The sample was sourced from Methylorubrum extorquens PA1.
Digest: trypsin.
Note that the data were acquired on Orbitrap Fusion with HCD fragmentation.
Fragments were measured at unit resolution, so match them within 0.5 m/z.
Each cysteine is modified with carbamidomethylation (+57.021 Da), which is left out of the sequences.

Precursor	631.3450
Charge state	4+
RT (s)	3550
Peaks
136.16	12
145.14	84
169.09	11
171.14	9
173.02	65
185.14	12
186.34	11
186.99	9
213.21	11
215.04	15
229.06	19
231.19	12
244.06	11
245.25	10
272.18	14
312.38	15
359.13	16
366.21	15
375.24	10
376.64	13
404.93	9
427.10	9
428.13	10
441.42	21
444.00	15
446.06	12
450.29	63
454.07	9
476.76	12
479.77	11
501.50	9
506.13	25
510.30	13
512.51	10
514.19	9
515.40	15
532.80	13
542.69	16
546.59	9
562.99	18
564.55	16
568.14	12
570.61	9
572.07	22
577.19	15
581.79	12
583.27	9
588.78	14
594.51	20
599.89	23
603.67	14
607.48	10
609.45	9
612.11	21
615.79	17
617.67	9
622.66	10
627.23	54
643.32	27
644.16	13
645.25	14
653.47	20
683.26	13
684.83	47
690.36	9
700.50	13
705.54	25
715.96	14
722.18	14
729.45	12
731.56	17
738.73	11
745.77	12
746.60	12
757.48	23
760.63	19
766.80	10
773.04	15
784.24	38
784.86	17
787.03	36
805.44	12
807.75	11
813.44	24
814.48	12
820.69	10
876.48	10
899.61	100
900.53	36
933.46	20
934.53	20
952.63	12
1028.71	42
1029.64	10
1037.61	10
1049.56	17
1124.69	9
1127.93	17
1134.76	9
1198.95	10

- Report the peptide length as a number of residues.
  The peptide has 24 residues.

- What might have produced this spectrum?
  TAADLGRQPVDISAVEPASEIVKR
Confidence: high, 99%

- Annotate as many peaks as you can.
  {"899.61": "y(8)", "145.14": "a(2)", "173.02": "b(2)", "450.29": "y(8)^2", "627.23": "precursor-H2O^4", "684.83": "y(19)^3", "1028.71": "y(9)", "784.24": "y(22)^3", "900.53": "y(8) iso1", "643.32": "y(12)^2", "813.44": "b(8)", "757.48": "y(14)^2", "562.99": "b(11)^2", "731.56": "y(6)", "359.13": "b(4)", "515.40": "y(4)", "814.48": "b(8) iso1", "244.06": "b(3)", "1029.64": "y(9) iso1", "1124.69": "b(11)"}